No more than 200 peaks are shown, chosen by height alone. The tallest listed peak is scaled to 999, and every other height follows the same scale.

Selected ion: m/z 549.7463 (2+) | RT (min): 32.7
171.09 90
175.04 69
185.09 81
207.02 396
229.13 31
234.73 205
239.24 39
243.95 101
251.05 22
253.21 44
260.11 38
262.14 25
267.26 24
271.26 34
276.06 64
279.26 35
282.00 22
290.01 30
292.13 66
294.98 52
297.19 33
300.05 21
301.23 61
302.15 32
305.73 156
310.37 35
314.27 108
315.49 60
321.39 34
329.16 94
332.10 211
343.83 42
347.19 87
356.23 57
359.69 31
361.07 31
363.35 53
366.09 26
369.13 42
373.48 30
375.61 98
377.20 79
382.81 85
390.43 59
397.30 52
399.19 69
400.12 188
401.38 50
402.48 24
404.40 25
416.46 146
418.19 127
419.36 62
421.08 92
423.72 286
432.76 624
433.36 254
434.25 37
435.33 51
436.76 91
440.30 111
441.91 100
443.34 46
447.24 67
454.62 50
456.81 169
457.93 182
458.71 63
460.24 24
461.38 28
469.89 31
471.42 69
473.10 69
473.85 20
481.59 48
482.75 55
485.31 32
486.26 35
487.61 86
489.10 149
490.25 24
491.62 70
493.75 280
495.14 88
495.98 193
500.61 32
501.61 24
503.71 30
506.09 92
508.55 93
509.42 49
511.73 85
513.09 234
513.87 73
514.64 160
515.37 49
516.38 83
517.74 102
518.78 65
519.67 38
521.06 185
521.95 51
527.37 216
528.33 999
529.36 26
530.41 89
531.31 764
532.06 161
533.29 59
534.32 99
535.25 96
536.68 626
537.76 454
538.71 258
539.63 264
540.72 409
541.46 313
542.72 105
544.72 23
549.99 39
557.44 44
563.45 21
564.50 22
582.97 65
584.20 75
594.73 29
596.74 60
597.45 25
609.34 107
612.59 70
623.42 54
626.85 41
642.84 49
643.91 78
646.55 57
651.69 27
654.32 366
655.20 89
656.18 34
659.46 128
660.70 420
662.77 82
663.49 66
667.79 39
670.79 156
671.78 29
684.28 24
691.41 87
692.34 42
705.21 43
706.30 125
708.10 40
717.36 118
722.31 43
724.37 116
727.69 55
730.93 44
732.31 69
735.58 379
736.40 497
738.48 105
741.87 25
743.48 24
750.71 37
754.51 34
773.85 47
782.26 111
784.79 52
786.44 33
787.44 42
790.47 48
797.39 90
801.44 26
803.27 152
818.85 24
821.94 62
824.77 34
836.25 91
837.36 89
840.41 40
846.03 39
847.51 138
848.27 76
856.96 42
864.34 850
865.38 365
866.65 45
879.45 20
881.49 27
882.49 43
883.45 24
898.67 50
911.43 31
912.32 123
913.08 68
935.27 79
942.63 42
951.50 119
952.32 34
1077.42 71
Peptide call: AYQDMDIDK (confidence 0.95)
Modified residues: none
Chemical formula: C46H71N11O18S
Precursor mass error: +7.4 ppm
Cleavages seen: 5 of 8
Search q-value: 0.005
Protein: Charged multivesicular body protein 4a (CHMP4A, Q9BY43)
Protein's organism: Homo sapiens
Peak annotations:
ion	m/z
a2	207.02
y2	262.14
y7^2+	432.76
precursor-H2O^2+	540.72
b5	609.34
b6-H2O	706.30
b6	724.37
y6	736.40
y7	864.34
y7 M+1	865.38

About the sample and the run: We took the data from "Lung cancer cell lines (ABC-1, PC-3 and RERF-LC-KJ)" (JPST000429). The sample analysed here came from Homo sapiens. Experimental condition: strain: ABC-1; material: cells; health: lung adenocarcinoma. Enzyme: trypsin. Fragmentation: CID; instrument: LTQ Orbitrap. Fragments were measured at unit resolution, so match them within 0.5 m/z.